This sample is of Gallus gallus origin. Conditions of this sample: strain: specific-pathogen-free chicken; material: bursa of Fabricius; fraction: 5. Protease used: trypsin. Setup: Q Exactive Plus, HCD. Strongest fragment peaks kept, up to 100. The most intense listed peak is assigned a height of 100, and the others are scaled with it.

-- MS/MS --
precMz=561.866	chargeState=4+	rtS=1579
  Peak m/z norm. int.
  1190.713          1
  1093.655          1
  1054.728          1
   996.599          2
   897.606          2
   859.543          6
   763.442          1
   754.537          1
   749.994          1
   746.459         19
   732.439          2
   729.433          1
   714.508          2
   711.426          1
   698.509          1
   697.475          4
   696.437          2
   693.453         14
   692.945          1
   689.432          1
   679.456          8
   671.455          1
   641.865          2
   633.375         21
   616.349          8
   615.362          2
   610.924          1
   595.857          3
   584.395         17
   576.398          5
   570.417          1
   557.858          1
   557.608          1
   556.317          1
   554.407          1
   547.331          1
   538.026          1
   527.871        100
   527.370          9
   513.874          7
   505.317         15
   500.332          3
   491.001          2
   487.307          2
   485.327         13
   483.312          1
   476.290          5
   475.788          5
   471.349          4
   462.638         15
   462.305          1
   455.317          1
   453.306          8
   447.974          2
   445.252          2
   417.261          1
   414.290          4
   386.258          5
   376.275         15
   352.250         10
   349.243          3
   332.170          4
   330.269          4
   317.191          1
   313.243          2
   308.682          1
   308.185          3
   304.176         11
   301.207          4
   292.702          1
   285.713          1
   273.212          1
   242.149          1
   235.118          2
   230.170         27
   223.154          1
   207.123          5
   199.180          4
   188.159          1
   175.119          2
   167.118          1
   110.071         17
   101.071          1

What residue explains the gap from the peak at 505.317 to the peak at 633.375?
The observed gap, 128.058, agrees with the residue mass of glutamine (Q), 128.059.

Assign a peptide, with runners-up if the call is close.
(+229.16)-ALAVIK(+229.16)PPHLLQEK(+229.16) (99%)

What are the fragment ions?
376.275 is y1; 505.317 is y2; 633.375 is y3; 317.191 is y3++; 746.459 is y4; 859.543 is y5; 996.599 is y6; 1093.655 is y7; 547.331 is y7++; 1190.713 is y8; 595.857 is y8++; 301.207 is b1; 414.290 is b2; 485.327 is b3; 584.395 is b4; 697.475 is b5; 1054.728 is b6; 527.871 is b6++; 576.398 is b7++; 693.453 is b9++; 462.638 is b9+++; 749.994 is b10++; 500.332 is b10+++; 538.026 is b11+++; 487.307 is y2-H2O; 615.362 is y3-H2O; 616.349 is y3-NH3; 308.185 is y3-H2O++; 729.433 is y4-NH3; 273.212 is a1; 557.608 is p-NH3++++; 207.123 is internal PH-CO; 235.118 is internal PH; 242.149 is internal LQ; 332.170 is internal PPH; 445.252 is internal PPHL; 455.317 is internal K(+229.16)P; 471.349 is internal IK(+229.16); 570.417 is internal VIK(+229.16); 689.432 is internal K(+229.16)PPH; 101.071 is imm. Q; 110.071 is imm. H; 230.170 is intact tag; 557.858 is p-NH3++++ 13C